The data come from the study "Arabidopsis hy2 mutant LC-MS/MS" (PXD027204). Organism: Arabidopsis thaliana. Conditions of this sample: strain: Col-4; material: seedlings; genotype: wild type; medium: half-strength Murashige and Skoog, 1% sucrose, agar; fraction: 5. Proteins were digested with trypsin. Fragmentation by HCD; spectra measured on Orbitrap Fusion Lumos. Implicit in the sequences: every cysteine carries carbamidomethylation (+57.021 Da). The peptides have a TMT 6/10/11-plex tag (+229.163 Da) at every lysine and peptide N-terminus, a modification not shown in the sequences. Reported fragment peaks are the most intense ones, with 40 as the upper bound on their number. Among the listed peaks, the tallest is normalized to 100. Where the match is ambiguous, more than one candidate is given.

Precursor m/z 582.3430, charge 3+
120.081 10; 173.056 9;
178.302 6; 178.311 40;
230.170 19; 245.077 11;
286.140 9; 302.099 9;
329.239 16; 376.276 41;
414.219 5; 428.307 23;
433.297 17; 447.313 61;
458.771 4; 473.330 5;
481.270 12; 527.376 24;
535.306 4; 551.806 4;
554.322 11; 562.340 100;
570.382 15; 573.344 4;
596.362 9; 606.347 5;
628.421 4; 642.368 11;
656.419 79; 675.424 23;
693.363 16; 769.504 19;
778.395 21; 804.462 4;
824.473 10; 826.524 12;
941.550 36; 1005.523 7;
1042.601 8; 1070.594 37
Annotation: y_1 +K (376.276) | y_2 +A (447.313) | y_3 +D (562.340) | y_4 +I (675.424) | y_5 +E (804.462) | b_1 +V (329.239) | b_2 +V (428.307) | b_3 +V (527.376) | b_4 +E (656.419) | b_5 +L (769.504) | b_6 +G (826.524) | b_7 +D (941.550) | b_8 +E (1070.594) | a_4 (628.421) | a_8 (1042.601) | GD internal (173.056) | DE internal (245.077) | LGD internal (286.140) | GDE internal (302.099) | cleaved tag (230.170)
Suggested sequence: VVVELGDEIDAK
Probability correct: 99%
Not ruled out: none
Modified residues: only the fixed ones; Calculated mass: 1744.0024 Da; Mass error: +2.7 ppm; Residues the ladder does not order: none
Apparently also in the isolation window: ASFAGDLNFYGK [z=3] - y_2 (433.297) | b_3 (535.306) | y_3 (596.362) | b_4 (606.347) | b_6 (778.395) | b_8 (1005.523)